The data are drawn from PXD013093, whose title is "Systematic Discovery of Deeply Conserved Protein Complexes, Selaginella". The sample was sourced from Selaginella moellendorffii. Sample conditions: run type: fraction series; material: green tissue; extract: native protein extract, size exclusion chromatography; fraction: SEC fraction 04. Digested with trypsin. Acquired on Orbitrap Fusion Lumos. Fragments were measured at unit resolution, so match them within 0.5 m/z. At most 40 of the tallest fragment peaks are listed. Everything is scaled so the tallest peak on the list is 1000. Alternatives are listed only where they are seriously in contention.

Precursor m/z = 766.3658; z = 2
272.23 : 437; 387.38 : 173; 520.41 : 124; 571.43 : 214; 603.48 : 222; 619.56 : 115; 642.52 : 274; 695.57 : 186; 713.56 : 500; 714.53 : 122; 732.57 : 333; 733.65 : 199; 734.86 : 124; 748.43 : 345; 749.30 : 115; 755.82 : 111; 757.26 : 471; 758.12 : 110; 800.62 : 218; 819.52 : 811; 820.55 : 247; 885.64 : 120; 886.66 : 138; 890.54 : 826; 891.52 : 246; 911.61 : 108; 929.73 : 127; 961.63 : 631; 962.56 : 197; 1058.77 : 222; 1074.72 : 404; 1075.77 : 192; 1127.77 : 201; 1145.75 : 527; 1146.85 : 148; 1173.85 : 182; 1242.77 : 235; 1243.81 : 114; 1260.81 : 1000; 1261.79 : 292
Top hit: GDSVVLAASEESDPR (0.99)
Modifications: none; Elemental formula: C62H102N18O27; Calculated monoisotopic mass: 1530.7162 Da; Error: +0.6 ppm; Cleavages seen: 10 of 14; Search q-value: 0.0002; Observed mass: 1530.717 Da; Order not fixed by the main ion series: G1-V4, P14-R15
Assigned peaks: y2 272.23; y3 387.38; b6 571.43; y5 603.48; b7 642.52; b8-H2O 695.57; b8 713.56; y6 732.57; y6 13C 733.65; prec-H2O++ 757.26; b9 800.62; y7 819.52; y7 13C 820.55; y8 890.54; y8 13C 891.52; b10-H2O 911.61; b10 929.73; y9 961.63; y9 13C 962.56; b11 1058.77; y10 1074.72; y10 13C 1075.77; b12-H2O 1127.77; b12 1145.75; b12 13C 1146.85; y11 1173.85; b13-H2O 1242.77; b13-H2O 13C 1243.81; b13 1260.81; b13 13C 1261.79